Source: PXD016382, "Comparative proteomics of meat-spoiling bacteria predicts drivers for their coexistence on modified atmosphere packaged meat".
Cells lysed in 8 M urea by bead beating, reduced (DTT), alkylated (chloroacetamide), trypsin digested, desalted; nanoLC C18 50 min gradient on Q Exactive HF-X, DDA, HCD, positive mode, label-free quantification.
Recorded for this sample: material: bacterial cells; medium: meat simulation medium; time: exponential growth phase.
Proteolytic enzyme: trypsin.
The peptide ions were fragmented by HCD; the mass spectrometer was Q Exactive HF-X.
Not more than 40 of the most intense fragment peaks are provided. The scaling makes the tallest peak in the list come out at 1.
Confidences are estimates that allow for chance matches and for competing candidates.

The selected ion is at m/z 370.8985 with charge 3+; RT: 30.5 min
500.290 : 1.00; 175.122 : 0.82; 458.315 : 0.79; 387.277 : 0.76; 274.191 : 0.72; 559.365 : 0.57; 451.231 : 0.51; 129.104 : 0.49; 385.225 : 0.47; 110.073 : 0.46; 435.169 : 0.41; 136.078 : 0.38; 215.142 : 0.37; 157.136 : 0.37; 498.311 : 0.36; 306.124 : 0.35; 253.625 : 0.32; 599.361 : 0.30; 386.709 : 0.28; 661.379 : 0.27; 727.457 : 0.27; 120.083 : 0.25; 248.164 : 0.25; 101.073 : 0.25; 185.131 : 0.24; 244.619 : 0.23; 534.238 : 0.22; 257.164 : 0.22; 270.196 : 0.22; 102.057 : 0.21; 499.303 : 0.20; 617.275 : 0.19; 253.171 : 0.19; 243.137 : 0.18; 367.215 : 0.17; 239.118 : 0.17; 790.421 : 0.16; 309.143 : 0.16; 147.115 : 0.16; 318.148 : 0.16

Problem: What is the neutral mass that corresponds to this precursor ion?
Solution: Subtract 1.00728 from the m/z and multiply the result by 3: 1109.674 Da.

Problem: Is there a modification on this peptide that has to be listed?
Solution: Negative.

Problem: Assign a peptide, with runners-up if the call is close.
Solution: IAAQKVPIDR (0.99)

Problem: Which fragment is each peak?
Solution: y4 500.290, y1 175.122, y3-18 385.225, a2 157.136, y5 599.361, y6 727.457, Imm-Q 101.073, b2 185.131, y9^2 499.303

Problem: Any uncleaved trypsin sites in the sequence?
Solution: 1 missed, following K5.

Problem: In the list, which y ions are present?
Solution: y1, y4, y5, y6 and y9.